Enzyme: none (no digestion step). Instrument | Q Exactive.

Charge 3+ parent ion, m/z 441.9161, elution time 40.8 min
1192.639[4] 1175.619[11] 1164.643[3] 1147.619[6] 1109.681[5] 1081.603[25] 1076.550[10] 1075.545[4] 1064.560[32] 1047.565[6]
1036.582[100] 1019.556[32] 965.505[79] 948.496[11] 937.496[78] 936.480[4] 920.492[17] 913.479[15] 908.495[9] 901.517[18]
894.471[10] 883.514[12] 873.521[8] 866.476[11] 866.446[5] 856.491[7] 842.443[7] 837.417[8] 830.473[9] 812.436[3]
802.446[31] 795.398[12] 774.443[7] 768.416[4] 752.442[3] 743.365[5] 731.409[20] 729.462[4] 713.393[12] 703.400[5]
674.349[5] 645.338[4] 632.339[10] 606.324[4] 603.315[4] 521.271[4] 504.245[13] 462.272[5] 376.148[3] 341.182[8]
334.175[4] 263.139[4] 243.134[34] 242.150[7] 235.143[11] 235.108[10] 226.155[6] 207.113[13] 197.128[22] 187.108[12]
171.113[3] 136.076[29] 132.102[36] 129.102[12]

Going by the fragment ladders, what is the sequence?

The precursor has m/z 441.9161 and charge 3+, which gives a neutral mass of 1322.726 Da.

b-ion ladder, read starting at the N-terminus, from a single proton (1.007):
b2 226.155: +225.148 = a gap (could be K + P, in either order)
b3 341.182: +115.027 = D
b4 504.245: +163.063 = Y
b5 632.339: +128.094 = K
b6 731.409: +99.070 = V
b7 802.446: +71.037 = A
b8 965.505: +163.059 = Y
b10 1192.639: +227.134 = a gap (could be A + R, or L/I + N, or Q + V, in either order)
Beyond the last b ion, up to the whole peptide (MH+, less water): 113.08 = L/I

Putting the steps together: [225.148]DYKVAY[227.134]L. This is not a full sequence. Mass does not tell L from I, so L stands for either.

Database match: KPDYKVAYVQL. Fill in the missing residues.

Gap 225.148 -> KP (225.148)
Gap 227.134 -> VQ (227.127)
The whole peptide comes to 1322.723 Da, against 1322.726 measured.

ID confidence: 0.99
Peak assignments:
132.102 y1
136.076 Y immonium
226.155 b2
242.150 y2-H2O
243.134 y2-NH3
334.175 int VAY
341.182 b3
376.148 int PDY
462.272 int YKVA
504.245 b4
603.315 int PDYKV
632.339 b5
674.349 int PDYKVA
713.393 b6-H2O
731.409 b6
802.446 b7
965.505 b8
1164.643 a10
1175.619 b10-NH3
1192.639 b10